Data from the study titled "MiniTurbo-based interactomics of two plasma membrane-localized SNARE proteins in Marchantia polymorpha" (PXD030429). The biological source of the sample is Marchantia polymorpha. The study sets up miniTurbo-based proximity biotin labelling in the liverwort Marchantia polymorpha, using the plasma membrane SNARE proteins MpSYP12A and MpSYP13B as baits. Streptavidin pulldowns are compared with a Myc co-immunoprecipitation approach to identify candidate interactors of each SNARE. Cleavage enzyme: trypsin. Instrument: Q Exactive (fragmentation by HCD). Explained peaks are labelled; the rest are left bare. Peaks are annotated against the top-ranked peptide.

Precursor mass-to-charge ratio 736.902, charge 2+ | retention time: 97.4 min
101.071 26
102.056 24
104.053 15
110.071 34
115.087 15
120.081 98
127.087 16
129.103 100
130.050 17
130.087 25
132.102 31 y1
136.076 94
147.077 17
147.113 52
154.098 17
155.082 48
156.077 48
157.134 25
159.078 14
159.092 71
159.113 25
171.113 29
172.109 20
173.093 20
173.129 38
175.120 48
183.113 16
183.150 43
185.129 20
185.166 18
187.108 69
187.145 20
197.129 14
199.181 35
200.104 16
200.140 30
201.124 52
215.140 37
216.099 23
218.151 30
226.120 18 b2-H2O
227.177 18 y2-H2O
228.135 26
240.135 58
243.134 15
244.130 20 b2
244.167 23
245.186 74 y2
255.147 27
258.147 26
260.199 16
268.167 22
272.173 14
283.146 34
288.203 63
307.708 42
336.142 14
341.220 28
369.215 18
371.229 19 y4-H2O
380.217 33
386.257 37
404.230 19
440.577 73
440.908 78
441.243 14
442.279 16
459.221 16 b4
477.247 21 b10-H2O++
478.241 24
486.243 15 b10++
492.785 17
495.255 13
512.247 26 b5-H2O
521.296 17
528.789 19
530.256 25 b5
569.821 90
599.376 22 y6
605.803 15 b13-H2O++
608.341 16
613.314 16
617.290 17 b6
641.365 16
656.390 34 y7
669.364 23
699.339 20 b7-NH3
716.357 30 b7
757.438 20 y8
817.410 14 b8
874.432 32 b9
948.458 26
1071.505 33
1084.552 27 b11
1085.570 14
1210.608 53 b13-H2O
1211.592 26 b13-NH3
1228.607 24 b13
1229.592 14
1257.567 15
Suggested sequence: DKNTASVTGPIGSLL
Probability: 0.99
Mods: none
Chemical formula: C63H109N17O23
Theoretical neutral mass: 1471.7882 Da
Matched intensity: 20%
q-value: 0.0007
Observed mass: 1471.789 Da
Cleavage: one end was not made by the enzyme